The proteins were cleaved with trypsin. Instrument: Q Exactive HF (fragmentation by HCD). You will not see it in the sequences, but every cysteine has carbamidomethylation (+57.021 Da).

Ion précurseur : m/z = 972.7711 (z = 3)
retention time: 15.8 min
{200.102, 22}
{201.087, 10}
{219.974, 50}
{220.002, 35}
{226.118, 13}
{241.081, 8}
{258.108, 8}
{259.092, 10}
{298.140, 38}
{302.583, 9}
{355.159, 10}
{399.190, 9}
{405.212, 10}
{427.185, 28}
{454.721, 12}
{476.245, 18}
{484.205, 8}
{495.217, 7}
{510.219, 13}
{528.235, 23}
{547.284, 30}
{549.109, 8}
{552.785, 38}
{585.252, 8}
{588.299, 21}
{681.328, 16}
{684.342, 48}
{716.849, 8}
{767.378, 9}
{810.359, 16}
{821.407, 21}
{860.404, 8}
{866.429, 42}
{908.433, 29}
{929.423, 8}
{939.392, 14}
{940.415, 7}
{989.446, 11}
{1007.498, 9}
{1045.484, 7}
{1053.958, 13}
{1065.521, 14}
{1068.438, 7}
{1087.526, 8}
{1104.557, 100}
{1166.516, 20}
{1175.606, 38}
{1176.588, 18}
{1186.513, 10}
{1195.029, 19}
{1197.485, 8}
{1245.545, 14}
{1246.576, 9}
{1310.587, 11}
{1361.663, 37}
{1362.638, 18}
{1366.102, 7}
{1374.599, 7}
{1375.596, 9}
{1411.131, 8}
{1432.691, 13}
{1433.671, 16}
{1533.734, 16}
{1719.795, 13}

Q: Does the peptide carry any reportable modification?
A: Modifications to report: none.

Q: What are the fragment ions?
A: 201.087: int(AE), 226.118: int(PQ), 241.081: int(EE-H2O), 258.108: int(QE), 259.092: int(EE), 298.140: b3, 355.159: int(PQE), 399.190: a4, 405.212: y3, 427.185: b4, 454.721: y8^2+, 476.245: y4, 484.205: int(PQEE), 510.219: b5-H2O, 528.235: b5, 547.284: y5, 552.785: y10^2+, 585.252: b6, 588.299: y11^2+, 681.328: y13^2+, 684.342: y6, 716.849: y14^2+, 767.378: y15^2+, 810.359: b8, 821.407: y7, 860.404: y17^2+, 908.433: y8, 939.392: b9, 940.415: y27^3+, 989.446: y19^2+, 1007.498: y9, 1053.958: y20^2+, 1068.438: b10, 1087.526: y10-NH3, 1104.557: y10, 1166.516: y22^2+, 1175.606: y11, 1186.513: y23-NH3^2+, 1195.029: y23^2+, 1197.485: b11, 1245.545: y24^2+, 1361.663: y13, 1366.102: y26-NH3^2+, 1374.599: y26^2+, 1432.691: y14, 1533.734: y15, 1719.795: y17

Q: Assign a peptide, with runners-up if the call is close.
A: PAEETGPQEEEGETAGEAPVSHHAATER [almost certain, 99%]